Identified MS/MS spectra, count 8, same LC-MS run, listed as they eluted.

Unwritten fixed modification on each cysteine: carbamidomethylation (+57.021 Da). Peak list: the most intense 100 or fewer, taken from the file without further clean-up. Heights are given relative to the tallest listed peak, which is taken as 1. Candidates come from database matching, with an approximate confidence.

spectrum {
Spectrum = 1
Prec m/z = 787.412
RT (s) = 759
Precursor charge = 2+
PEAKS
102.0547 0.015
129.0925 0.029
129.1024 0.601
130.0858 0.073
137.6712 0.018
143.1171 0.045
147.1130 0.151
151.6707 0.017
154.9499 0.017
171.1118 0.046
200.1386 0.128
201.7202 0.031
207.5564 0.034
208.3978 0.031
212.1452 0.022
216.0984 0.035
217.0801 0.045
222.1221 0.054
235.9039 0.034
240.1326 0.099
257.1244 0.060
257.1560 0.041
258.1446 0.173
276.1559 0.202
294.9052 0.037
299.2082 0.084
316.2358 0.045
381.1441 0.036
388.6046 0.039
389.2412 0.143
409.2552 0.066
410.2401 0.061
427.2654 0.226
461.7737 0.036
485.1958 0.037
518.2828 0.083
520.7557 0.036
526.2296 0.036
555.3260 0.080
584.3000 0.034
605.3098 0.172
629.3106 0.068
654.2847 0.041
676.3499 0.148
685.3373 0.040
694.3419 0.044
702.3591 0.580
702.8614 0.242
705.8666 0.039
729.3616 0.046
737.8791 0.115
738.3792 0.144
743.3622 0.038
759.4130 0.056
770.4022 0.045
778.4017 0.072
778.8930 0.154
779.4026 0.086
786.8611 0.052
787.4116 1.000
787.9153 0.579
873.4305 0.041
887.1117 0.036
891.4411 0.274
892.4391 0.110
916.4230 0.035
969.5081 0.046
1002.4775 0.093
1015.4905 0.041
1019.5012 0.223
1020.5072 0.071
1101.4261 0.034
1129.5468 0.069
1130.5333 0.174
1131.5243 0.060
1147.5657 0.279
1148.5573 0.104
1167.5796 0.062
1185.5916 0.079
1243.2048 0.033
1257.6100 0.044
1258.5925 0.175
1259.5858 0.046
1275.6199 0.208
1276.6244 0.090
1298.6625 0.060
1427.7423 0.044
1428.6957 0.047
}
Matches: {"VAKQQQSQASEIEK": "99%"}
Identified fragments: imm. E = 102.0547 | y1-H2O = 129.1024 | y1-NH3 = 130.0858 | a2 = 143.1171 | y1 = 147.1130 | b2 = 171.1118 | internal AK = 200.1386 | internal QS = 216.0984 | internal SE = 217.0801 | internal QQ = 257.1244 | y2-H2O = 258.1446 | y2 = 276.1559 | b3 = 299.2082 | y3 = 389.2412 | b4-H2O = 409.2552 | b4-NH3 = 410.2401 | b4 = 427.2654 | y4 = 518.2828 | b5 = 555.3260 | b11-H2O++ = 584.3000 | y5 = 605.3098 | y11-H2O++ = 629.3106 | y6 = 676.3499 | y12++ = 702.3591 | y12++ isotope = 702.8614 | y13-NH3++ = 729.3616 | y13++ = 737.8791 | y13++ isotope = 738.3792 | p-H2O++ = 778.4017 | p-NH3++ = 778.8930 | p++ = 787.4116 | p++ isotope = 787.9153 | y8-H2O = 873.4305 | y8 = 891.4411 | y8 isotope = 892.4391 | b9 = 969.5081 | y9-NH3 = 1002.4775 | y9 = 1019.5012 | y9 isotope = 1020.5072 | y10-H2O = 1129.5468 | y10-NH3 = 1130.5333 | y10 = 1147.5657 | b11-H2O = 1167.5796 | b11 = 1185.5916 | y11-H2O = 1257.6100 | y11-NH3 = 1258.5925 | y11-NH3 isotope = 1259.5858 | y11 = 1275.6199 | y11 isotope = 1276.6244 | b12 = 1298.6625

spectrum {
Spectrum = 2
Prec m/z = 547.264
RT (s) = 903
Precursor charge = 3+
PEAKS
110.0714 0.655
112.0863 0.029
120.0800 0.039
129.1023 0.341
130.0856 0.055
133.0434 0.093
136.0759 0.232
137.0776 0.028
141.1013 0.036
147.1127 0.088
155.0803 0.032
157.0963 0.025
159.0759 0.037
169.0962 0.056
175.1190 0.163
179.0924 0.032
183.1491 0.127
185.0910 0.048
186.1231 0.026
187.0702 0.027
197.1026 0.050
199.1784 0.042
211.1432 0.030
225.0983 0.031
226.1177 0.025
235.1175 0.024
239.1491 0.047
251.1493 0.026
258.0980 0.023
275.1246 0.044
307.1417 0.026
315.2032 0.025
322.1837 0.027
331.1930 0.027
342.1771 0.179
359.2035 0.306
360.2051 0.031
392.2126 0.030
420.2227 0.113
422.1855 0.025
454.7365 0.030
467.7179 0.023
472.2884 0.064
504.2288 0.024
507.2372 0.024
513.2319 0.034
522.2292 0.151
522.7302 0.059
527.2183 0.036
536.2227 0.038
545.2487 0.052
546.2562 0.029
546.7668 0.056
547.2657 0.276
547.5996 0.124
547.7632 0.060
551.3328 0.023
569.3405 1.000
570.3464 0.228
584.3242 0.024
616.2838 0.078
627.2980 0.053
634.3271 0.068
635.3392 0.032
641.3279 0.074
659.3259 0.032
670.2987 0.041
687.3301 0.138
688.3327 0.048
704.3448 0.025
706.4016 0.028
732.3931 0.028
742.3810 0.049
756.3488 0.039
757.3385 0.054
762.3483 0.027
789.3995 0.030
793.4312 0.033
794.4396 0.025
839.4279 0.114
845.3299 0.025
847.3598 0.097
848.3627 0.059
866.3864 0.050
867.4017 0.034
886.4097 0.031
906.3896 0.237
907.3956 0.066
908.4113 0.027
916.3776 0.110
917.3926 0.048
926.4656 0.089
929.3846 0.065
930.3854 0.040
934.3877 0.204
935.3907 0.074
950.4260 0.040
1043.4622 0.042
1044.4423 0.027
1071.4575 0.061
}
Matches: {"VRCEAACSHPIPSR": "99%"}
Identified fragments: imm. H = 110.0714 | imm. R-NH3 = 112.0863 | b2-NH3++ = 120.0800 | imm. C(cam) = 133.0434 | internal PS-CO = 157.0963 | y1 = 175.1190 | internal PI-CO = 183.1491 | internal PS = 185.0910 | internal SH-CO = 197.1026 | internal PI = 211.1432 | internal SH = 225.0983 | internal HP = 235.1175 | b2-NH3 = 239.1491 | y3-NH3 = 342.1771 | y3 = 359.2035 | y3 isotope = 360.2051 | y4 = 472.2884 | b9-H2O++ = 527.2183 | b9++ = 536.2227 | b4 = 545.2487 | b4 isotope = 546.2562 | p+++ = 547.2657 | p+++ isotope = 547.5996 | y5-H2O = 551.3328 | y5 = 569.3405 | y5 isotope = 570.3464 | b5 = 616.2838 | a6 = 659.3259 | b6-NH3 = 670.2987 | b6 = 687.3301 | b6 isotope = 688.3327 | y6 = 706.4016 | y13-NH3++ = 762.3483 | y7 = 793.4312 | y7 isotope = 794.4396 | b7 = 847.3598 | b7 isotope = 848.3627 | a8 = 906.3896 | a8 isotope = 907.3956 | b8-H2O = 916.3776 | b8 = 934.3877 | b8 isotope = 935.3907 | b9 = 1071.4575

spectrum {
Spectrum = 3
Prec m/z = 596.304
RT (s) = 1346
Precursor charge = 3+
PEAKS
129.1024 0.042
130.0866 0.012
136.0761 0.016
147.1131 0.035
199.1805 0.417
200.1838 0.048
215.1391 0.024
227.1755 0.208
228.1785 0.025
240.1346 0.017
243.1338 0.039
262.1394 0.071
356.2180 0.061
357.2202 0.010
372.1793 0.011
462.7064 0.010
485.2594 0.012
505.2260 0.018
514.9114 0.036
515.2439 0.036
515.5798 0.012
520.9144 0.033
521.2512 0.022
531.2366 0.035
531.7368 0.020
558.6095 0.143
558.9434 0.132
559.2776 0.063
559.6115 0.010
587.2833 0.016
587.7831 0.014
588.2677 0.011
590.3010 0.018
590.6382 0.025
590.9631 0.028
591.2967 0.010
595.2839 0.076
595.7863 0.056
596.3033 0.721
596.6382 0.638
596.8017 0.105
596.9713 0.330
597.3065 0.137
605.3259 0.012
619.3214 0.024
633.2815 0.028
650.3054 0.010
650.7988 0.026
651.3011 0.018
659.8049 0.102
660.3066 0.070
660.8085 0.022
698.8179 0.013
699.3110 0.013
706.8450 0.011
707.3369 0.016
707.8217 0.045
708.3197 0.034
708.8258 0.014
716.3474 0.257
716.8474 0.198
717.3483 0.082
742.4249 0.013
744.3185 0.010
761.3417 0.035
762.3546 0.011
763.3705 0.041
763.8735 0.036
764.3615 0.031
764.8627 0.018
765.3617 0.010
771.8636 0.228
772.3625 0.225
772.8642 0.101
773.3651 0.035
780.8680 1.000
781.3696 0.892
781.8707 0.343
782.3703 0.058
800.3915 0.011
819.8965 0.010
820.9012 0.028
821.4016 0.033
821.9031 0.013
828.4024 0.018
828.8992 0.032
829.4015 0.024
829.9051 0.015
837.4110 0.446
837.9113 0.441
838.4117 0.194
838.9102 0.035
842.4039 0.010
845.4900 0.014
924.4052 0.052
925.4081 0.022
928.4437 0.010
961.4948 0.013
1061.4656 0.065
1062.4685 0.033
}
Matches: {"ILEIEKHYQQNEDK": "99%"}
Identified fragments: y1-H2O = 129.1024 | y1-NH3 = 130.0866 | imm. Y = 136.0761 | y1 = 147.1131 | a2 = 199.1805 | a2 isotope = 200.1838 | internal LE-CO = 215.1391 | b2 = 227.1755 | b2 isotope = 228.1785 | internal LE = 243.1338 | y2 = 262.1394 | b3 = 356.2180 | b3 isotope = 357.2202 | internal EIE = 372.1793 | y7++ = 462.7064 | internal LEIE = 485.2594 | y4 = 505.2260 | y12+++ = 520.9144 | y12+++ isotope = 521.2512 | y8++ = 531.2366 | y8++ isotope = 531.7368 | y13+++ = 558.6095 | y13+++ isotope = 558.9434 | y13+++ 2nd isotope = 559.2776 | y13+++ 3rd isotope = 559.6115 | p-H2O+++ = 590.3010 | p-H2O+++ isotope = 590.6382 | p+++ = 596.3033 | p+++ isotope = 596.6382 | p+++ 2nd isotope = 596.9713 | p+++ 3rd isotope = 597.3065 | y5 = 633.2815 | y10-H2O++ = 650.7988 | y10-H2O++ isotope = 651.3011 | y10++ = 659.8049 | y10++ isotope = 660.3066 | y10++ 2nd isotope = 660.8085 | y11-H2O++ = 707.3369 | y11++ = 716.3474 | y11++ isotope = 716.8474 | y11++ 2nd isotope = 717.3483 | y6-NH3 = 744.3185 | y6 = 761.3417 | y12-H2O++ = 771.8636 | y12-H2O++ isotope = 772.3625 | y12-H2O++ 2nd isotope = 772.8642 | y12-H2O++ 3rd isotope = 773.3651 | y12++ = 780.8680 | y12++ isotope = 781.3696 | y12++ 2nd isotope = 781.8707 | y12++ 3rd isotope = 782.3703 | b13++ = 820.9012 | b13++ isotope = 821.4016 | b13++ 2nd isotope = 821.9031 | y13-H2O++ = 828.4024 | y13-NH3++ = 828.8992 | y13-NH3++ isotope = 829.4015 | y13-NH3++ 2nd isotope = 829.9051 | y13++ = 837.4110 | y13++ isotope = 837.9113 | y13++ 2nd isotope = 838.4117 | y13++ 3rd isotope = 838.9102 | b7-H2O = 845.4900 | y7 = 924.4052 | y7 isotope = 925.4081 | y8 = 1061.4656 | y8 isotope = 1062.4685

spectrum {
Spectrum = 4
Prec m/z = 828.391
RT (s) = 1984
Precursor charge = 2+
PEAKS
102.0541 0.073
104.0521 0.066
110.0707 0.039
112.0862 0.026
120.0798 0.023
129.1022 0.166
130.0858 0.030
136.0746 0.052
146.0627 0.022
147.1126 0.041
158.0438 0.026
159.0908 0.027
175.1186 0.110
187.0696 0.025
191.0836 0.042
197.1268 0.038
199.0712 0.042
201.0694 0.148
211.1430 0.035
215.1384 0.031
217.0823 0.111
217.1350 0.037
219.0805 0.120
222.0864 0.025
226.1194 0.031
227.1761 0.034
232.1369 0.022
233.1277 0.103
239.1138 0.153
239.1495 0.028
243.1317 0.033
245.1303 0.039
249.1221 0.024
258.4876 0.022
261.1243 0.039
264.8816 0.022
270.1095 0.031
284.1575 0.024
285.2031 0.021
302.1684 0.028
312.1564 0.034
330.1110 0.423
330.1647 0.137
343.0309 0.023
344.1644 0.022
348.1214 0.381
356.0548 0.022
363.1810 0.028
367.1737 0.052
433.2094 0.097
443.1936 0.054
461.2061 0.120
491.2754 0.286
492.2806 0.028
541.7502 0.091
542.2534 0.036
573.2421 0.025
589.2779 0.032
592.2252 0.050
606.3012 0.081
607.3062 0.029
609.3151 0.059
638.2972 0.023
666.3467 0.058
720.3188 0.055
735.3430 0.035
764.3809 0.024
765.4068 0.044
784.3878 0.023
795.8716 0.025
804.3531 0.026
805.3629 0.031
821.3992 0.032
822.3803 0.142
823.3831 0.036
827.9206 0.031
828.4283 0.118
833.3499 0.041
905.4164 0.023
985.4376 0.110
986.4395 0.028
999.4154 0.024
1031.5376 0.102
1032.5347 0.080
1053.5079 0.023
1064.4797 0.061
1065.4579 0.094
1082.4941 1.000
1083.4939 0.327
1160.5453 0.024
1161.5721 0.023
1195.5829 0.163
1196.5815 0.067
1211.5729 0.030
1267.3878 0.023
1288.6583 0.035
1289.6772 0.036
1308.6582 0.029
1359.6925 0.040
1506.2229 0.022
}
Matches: {"MSEILPYSEDKMGR": "99%"}
Identified fragments: imm. E = 102.0541 | imm. M = 104.0521 | imm. R-NH3 = 112.0862 | imm. Y = 136.0746 | y1 = 175.1186 | a2 = 191.0836 | internal SE-H2O = 199.0712 | b2-H2O = 201.0694 | internal LP = 211.1430 | internal EI-CO = 215.1384 | internal SE = 217.0823 | b2 = 219.0805 | internal IL = 227.1761 | y2 = 232.1369 | internal PY-CO = 233.1277 | internal EI = 243.1317 | internal PY = 261.1243 | internal SEI-H2O = 312.1564 | b3-H2O = 330.1110 | internal SEI = 330.1647 | b3 = 348.1214 | y3 = 363.1810 | a4 = 433.2094 | b4-H2O = 443.1936 | b4 = 461.2061 | y4 = 491.2754 | y4 isotope = 492.2806 | y9++ = 541.7502 | y9++ isotope = 542.2534 | y5-NH3 = 589.2779 | internal PYSED = 592.2252 | y5 = 606.3012 | y5 isotope = 607.3062 | b11-H2O++ = 638.2972 | internal PYSEDK = 720.3188 | y6 = 735.3430 | y7 = 822.3803 | y7 isotope = 823.3831 | y8 = 985.4376 | y8 isotope = 986.4395 | y9-H2O = 1064.4797 | y9-NH3 = 1065.4579 | y9 = 1082.4941 | y9 isotope = 1083.4939 | y10 = 1195.5829 | y10 isotope = 1196.5815 | y11 = 1308.6582

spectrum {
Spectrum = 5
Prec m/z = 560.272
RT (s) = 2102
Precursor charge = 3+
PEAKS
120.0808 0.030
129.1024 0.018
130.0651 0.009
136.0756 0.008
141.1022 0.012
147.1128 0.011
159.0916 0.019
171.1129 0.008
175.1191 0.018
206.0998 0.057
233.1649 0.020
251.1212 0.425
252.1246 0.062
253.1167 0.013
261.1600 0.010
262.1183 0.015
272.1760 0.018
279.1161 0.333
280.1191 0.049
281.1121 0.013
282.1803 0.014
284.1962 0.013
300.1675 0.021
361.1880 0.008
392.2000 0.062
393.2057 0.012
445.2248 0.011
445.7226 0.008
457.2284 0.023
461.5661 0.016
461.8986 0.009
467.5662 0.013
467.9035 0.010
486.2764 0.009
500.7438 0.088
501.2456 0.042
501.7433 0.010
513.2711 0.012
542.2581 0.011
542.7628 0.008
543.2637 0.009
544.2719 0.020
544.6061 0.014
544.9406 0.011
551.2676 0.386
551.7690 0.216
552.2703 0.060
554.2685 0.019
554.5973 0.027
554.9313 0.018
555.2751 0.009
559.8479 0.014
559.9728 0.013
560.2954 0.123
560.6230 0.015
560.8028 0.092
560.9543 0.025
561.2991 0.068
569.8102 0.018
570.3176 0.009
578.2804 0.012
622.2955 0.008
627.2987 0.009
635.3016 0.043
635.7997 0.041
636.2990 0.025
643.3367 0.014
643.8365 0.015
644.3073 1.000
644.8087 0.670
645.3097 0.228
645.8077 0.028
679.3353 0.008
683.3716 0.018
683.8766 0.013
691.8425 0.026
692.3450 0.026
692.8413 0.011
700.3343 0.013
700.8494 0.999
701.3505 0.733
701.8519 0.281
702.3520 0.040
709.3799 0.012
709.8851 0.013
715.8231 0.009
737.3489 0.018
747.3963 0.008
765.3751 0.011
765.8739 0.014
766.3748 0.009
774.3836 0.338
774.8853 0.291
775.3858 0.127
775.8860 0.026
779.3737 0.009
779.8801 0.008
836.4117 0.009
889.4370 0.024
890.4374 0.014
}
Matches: {"MFIWTSGRTSSSYR": "99%"}
Identified fragments: imm. F = 120.0808 | imm. Y = 136.0756 | imm. W = 159.0916 | y1 = 175.1191 | internal FI-CO = 233.1649 | a2 = 251.1212 | a2 isotope = 252.1246 | internal FI = 261.1600 | b2 = 279.1161 | b2 isotope = 280.1191 | b3 = 392.2000 | b3 isotope = 393.2057 | y8++ = 457.2284 | y12+++ = 467.5662 | y12+++ isotope = 467.9035 | y9++ = 500.7438 | y9++ isotope = 501.2456 | y9++ 2nd isotope = 501.7433 | y10-H2O++ = 542.2581 | y10-H2O++ isotope = 542.7628 | y10-H2O++ 2nd isotope = 543.2637 | y10++ = 551.2676 | y10++ isotope = 551.7690 | y10++ 2nd isotope = 552.2703 | p-H2O+++ = 554.2685 | p-NH3+++ = 554.5973 | p-NH3+++ isotope = 554.9313 | b4 = 578.2804 | y11-H2O++ = 635.3016 | y11-H2O++ isotope = 635.7997 | y11-H2O++ 2nd isotope = 636.2990 | y11++ = 644.3073 | y11++ isotope = 644.8087 | y11++ 2nd isotope = 645.3097 | y11++ 3rd isotope = 645.8077 | y12-H2O++ = 691.8425 | y12-H2O++ isotope = 692.3450 | y12-H2O++ 2nd isotope = 692.8413 | y12++ = 700.8494 | y12++ isotope = 701.3505 | y12++ 2nd isotope = 701.8519 | y12++ 3rd isotope = 702.3520 | y13-H2O++ = 765.3751 | y13-NH3++ = 765.8739 | y13-NH3++ isotope = 766.3748 | y13++ = 774.3836 | y13++ isotope = 774.8853 | y13++ 2nd isotope = 775.3858 | y13++ 3rd isotope = 775.8860

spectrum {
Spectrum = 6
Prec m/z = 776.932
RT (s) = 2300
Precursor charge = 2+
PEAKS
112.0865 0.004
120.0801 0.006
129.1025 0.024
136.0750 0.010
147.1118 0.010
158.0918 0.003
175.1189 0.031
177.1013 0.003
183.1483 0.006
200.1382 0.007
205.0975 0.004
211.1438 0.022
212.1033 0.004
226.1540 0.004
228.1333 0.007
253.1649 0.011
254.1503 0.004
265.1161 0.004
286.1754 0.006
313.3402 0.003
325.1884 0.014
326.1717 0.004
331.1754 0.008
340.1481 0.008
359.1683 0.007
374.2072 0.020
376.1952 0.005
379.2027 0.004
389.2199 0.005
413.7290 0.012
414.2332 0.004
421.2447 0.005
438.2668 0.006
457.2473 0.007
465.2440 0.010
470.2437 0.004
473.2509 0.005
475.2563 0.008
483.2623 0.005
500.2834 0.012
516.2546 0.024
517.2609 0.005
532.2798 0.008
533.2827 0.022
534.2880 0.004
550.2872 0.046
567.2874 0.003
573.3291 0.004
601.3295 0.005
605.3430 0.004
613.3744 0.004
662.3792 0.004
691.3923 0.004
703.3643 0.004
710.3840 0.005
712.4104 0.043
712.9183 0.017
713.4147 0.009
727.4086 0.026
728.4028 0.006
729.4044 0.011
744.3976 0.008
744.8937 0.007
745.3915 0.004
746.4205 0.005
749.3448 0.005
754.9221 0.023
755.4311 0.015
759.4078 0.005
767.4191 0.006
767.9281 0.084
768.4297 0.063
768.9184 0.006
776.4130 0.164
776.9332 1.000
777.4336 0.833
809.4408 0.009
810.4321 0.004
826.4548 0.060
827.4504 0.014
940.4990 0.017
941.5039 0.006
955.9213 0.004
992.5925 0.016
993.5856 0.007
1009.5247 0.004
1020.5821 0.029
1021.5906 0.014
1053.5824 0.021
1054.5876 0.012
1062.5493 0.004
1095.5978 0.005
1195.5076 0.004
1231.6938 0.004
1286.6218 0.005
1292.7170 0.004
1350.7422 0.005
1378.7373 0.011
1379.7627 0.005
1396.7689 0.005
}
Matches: {"ETLRLNPPVPGGFR": "99%"}
Identified fragments: imm. R-NH3 = 112.0865 | imm. F = 120.0801 | y1-NH3 = 158.0918 | y1 = 175.1189 | internal GF-CO = 177.1013 | internal LN-CO = 200.1382 | internal GF = 205.0975 | internal NP = 212.1033 | internal LN = 228.1333 | internal VPG = 254.1503 | internal LNP = 325.1884 | b3-H2O = 326.1717 | internal PGGF = 359.1683 | y8++ = 413.7290 | y8++ isotope = 414.2332 | b4 = 500.2834 | y5-NH3 = 516.2546 | y5-NH3 isotope = 517.2609 | y5 = 533.2827 | y5 isotope = 534.2880 | y11++ = 605.3430 | b6-NH3 = 710.3840 | y13++ = 712.4104 | y13++ isotope = 712.9183 | y13++ 2nd isotope = 713.4147 | b6 = 727.4086 | y7 = 729.4044 | p-H2O++ = 767.9281 | p-H2O++ isotope = 768.4297 | p++ = 776.9332 | p++ isotope = 777.4336 | y8 = 826.4548 | y9 = 940.4990 | y9 isotope = 941.5039 | a9 = 992.5925 | b9 = 1020.5821 | b9 isotope = 1021.5906 | y10 = 1053.5824 | y10 isotope = 1054.5876 | a13 = 1350.7422 | b13 = 1378.7373

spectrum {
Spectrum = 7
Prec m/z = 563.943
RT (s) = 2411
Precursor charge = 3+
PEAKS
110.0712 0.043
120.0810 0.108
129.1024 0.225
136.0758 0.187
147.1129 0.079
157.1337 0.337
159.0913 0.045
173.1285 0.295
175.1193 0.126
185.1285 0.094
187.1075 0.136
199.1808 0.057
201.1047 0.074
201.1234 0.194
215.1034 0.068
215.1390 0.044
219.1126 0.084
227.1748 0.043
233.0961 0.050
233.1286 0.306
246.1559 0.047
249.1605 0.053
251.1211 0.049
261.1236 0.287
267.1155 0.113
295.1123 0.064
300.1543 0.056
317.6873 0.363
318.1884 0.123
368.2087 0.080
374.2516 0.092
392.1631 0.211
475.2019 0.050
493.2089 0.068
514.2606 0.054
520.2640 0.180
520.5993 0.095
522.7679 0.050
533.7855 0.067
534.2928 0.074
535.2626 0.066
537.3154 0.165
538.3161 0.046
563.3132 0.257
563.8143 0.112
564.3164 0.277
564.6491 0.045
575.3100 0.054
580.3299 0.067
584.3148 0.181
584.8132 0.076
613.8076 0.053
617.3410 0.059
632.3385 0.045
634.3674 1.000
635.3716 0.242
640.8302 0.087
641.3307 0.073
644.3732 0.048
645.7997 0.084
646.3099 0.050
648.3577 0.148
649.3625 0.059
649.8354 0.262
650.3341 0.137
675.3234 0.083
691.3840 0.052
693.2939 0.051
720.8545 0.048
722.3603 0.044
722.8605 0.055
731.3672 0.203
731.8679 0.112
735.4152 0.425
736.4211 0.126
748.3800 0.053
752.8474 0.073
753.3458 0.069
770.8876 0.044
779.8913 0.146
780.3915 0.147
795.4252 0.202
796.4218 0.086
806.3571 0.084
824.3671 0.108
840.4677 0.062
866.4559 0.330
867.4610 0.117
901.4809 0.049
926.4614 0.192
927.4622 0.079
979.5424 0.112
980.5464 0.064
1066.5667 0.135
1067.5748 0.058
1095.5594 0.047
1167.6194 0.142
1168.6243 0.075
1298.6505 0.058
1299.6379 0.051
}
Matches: {"MPYMTSLMTPYKAR": "99%"}
Identified fragments: imm. Y = 136.0758 | internal SL-CO = 173.1285 | y1 = 175.1193 | a2 = 201.1047 | internal SL = 201.1234 | internal MT = 233.0961 | internal PY-CO = 233.1286 | y2 = 246.1559 | internal PY = 261.1236 | internal YM-CO = 267.1155 | internal YM = 295.1123 | y5++ = 317.6873 | y5++ isotope = 318.1884 | y6++ = 368.2087 | y3 = 374.2516 | b3 = 392.1631 | internal PYMT = 493.2089 | y13+++ = 520.2640 | y13+++ isotope = 520.5993 | y9++ = 533.7855 | y4 = 537.3154 | y4 isotope = 538.3161 | y10-H2O++ = 575.3100 | y10++ = 584.3148 | y10++ isotope = 584.8132 | y5-NH3 = 617.3410 | y5 = 634.3674 | y5 isotope = 635.3716 | y11-H2O++ = 640.8302 | y11-H2O++ isotope = 641.3307 | y11++ = 649.8354 | y11++ isotope = 650.3341 | y12-H2O++ = 722.3603 | y12-NH3++ = 722.8605 | y12++ = 731.3672 | y12++ isotope = 731.8679 | y6 = 735.4152 | y6 isotope = 736.4211 | y13-H2O++ = 770.8876 | y13++ = 779.8913 | y13++ isotope = 780.3915 | b7-H2O = 806.3571 | b7 = 824.3671 | y7 = 866.4559 | y7 isotope = 867.4610 | y8 = 979.5424 | y8 isotope = 980.5464 | y9 = 1066.5667 | y9 isotope = 1067.5748 | y10 = 1167.6194 | y10 isotope = 1168.6243 | y11 = 1298.6505

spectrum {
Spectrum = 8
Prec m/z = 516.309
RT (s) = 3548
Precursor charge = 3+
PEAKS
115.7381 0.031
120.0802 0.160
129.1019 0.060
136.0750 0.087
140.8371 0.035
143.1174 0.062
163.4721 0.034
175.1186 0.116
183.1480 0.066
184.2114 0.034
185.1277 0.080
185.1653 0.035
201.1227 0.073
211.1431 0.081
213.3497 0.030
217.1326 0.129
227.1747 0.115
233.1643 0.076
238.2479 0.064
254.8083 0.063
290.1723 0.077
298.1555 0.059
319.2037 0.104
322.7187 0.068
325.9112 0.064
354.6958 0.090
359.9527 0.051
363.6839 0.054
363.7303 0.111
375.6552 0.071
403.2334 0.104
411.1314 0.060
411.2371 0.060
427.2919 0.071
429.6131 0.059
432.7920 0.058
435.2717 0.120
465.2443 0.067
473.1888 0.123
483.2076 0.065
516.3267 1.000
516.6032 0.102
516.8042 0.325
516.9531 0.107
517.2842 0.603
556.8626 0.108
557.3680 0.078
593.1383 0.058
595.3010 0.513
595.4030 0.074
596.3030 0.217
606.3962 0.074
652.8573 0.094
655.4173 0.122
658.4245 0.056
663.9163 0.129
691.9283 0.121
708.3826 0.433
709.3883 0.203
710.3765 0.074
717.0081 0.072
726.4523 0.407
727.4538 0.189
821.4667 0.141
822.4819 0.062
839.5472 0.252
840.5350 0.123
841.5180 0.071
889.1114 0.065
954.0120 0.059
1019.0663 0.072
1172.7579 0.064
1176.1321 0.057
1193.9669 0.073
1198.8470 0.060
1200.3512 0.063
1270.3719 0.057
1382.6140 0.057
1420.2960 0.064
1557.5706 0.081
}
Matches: {"KAALLSAAILCFLR": "90%"}
Identified fragments: imm. F = 120.0802 | y1 = 175.1186 | y4++ = 298.1555 | b7-H2O++ = 319.2037 | y5++ = 354.6958 | b8++ = 363.7303 | y6++ = 411.2371 | y3 = 435.2717 | y4 = 595.3010 | y4 isotope = 596.3030 | b7 = 655.4173 | y5 = 708.3826 | y5 isotope = 709.3883 | b8 = 726.4523 | b8 isotope = 727.4538 | y6 = 821.4667 | b9 = 839.5472

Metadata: Conditions of this sample: run type: standard. Ion dissociation was performed by HCD. No biological sample was used; the peptides were synthesised.